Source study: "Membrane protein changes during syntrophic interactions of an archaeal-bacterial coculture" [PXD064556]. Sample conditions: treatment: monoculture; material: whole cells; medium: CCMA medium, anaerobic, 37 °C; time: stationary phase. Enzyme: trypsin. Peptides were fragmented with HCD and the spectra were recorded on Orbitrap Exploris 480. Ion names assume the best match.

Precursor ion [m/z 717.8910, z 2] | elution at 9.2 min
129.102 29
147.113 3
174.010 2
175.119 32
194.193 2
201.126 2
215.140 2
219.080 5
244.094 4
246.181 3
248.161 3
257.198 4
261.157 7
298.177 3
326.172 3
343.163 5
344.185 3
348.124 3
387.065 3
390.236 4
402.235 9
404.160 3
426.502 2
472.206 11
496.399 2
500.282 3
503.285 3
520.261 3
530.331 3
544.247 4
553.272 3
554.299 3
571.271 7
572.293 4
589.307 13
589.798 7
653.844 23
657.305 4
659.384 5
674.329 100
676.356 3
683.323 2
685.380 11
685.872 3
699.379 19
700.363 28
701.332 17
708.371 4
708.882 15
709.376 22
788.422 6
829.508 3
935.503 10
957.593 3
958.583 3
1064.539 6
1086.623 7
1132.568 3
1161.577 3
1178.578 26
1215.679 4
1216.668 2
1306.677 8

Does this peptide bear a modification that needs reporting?
Modifications to report: none.

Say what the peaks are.
175.119 (y(1) +R), 659.384 (y(5)), 788.422 (y(6) +E), 935.503 (y(7) +F), 1064.539 (y(8) +E), 1178.578 (y(9) +N), 589.798 (y(9) 2+), 1306.677 (y(10) +K), 653.844 (y(10) 2+), 257.198 (b(2) +KK), 500.282 (b(4) +NE), 1132.568 (b(9)), 708.882 (prec-H2O 2+), 709.376 (prec-NH3 2+)

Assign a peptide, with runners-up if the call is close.
KKNEFENEIKR
Match confidence: very high, 99%
Next best: none in contention

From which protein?
Chromosome partition protein Smc (smc1, Q6LXF4, Methanococcus maripaludis), residues 830 to 840.

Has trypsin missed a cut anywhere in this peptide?
missed=3; after K1, K2 and K10.

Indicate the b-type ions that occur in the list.
b2, b4 and b9.

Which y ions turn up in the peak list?
y1, y5, y6, y7, y8, y9 and y10.